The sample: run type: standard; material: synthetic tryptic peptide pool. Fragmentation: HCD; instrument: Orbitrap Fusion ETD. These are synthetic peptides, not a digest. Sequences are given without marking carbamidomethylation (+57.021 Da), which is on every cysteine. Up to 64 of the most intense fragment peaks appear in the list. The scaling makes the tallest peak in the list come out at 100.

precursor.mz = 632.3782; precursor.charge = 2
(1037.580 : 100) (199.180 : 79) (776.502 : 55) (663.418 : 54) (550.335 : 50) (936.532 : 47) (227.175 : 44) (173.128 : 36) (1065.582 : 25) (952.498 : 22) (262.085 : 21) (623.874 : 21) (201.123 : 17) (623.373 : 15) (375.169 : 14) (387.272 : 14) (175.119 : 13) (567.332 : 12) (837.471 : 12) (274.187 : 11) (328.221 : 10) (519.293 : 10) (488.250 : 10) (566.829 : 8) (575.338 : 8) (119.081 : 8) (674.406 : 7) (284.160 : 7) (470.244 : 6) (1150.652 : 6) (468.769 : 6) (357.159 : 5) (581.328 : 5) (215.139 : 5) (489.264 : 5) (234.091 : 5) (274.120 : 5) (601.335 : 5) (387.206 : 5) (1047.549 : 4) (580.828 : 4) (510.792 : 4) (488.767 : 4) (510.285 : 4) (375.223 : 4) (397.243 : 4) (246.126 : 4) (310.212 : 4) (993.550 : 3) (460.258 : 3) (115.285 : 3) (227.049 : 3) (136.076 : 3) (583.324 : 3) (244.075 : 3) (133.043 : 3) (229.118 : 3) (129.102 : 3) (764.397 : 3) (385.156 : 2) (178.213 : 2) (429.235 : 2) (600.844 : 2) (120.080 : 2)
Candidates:
1. LLTCLLYIVR: 0.99
Formula: C59H102N14O14S
Monoisotopic mass: 1262.7421 Da
Precursor error: -0.2 ppm
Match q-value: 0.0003
Order not shown by the fragments: none
Peak annotations: 133.04: imm. C(cam); 136.08: imm. Y; 175.12: y1; 199.18: a2; 215.14: internal-LT; 227.18: b2; 234.09: internal-TC-CO; 244.08: internal-TC-H2O; 246.13: internal-CL-CO; 262.09: internal-TC; 274.12: internal-CL; 274.19: y2; 310.21: b3-H2O; 328.22: b3; 357.16: internal-LTC-H2O; 375.17: internal-LTC; 387.21: internal-CLL; 387.27: y3; 460.26: y7-NH3 2+; 468.77: y7 2+; 470.24: b4-H2O; 488.25: b4; 510.29: y8-H2O 2+; 510.79: y8-H2O 2+ iso1; 519.29: y8 2+; 550.34: y4; 566.83: y9-H2O 2+; 583.32: b5-H2O; 601.34: b5; 623.37: precursor-H2O 2+; 623.87: precursor-H2O 2+ iso1; 663.42: y5; 776.50: y6; 936.53: y7; 1037.58: y8